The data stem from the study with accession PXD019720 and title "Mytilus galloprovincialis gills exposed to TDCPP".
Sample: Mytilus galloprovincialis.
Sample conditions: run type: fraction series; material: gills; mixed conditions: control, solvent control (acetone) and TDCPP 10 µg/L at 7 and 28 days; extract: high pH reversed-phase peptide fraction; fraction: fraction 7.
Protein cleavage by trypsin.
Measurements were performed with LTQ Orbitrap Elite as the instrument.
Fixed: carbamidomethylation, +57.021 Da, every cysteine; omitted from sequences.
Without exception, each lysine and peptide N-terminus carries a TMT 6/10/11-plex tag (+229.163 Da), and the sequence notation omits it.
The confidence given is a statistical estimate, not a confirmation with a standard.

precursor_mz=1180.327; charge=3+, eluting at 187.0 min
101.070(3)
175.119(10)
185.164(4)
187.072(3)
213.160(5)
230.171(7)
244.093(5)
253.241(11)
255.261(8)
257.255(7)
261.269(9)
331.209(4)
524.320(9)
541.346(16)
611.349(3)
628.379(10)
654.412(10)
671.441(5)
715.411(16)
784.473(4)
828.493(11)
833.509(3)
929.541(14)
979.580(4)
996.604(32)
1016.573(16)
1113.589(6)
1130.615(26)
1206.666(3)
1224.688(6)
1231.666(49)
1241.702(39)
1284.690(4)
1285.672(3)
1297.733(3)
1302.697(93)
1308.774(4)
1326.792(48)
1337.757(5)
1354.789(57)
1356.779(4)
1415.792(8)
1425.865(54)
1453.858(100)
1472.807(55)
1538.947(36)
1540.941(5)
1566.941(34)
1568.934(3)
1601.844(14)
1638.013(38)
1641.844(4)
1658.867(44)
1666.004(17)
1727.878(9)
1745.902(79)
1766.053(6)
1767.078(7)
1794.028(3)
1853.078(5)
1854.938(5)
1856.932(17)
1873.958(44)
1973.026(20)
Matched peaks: [(175.119, "y1 +R"), (331.209, "y3 +GV"), (541.346, "y5 +PL"), (628.379, "y6 +S"), (715.411, "y7 +S"), (828.493, "y8 +L"), (929.541, "y9 +T"), (1016.573, "y10 +S"), (1130.615, "y11 +N"), (1231.666, "y12 +T"), (1302.697, "y13 +A"), (1415.792, "y14 +I"), (1472.807, "y15 +G"), (1601.844, "y16 +E"), (1658.867, "y17 +G"), (1745.902, "y18 +S"), (1873.958, "y19 +Q"), (1973.026, "y20 +V"), (671.441, "b4"), (996.604, "b7 +PLD"), (1241.702, "b10 +SAS"), (1354.789, "b11 +I"), (1453.858, "b12 +V"), (1566.941, "b13 +I"), (1666.004, "b14 +V"), (833.509, "b14++"), (524.320, "y5-NH3"), (611.349, "y6-NH3"), (1113.589, "y11-NH3"), (1284.690, "y13-H2O"), (1285.672, "y13-NH3"), (1641.844, "y17-NH3"), (1727.878, "y18-H2O"), (1856.932, "y19-NH3"), (654.412, "b4-NH3"), (979.580, "b7-NH3"), (1224.688, "b10-NH3"), (1337.757, "b11-NH3"), (1326.792, "a11"), (1425.865, "a12"), (1538.947, "a13"), (1638.013, "a14"), (185.164, "internal IV-CO"), (187.072, "internal GE"), (213.160, "internal IV"), (244.093, "internal GEG"), (101.070, "Q immonium"), (230.171, "cleaved tag")]
Suggested sequence: ATLRPLDSASIVIVQSGEGIATNSTLSSPLGVR - high, 99%
Elemental formula: C150[13C]4H265N42[15N]O51 | Monoisotopic mass: 3537.9569 Da | Explained intensity: 93% | Backbone bonds with an ion: 23 of 32 | Organism: Mytilus galloprovincialis | Observed mass: 3537.959 Da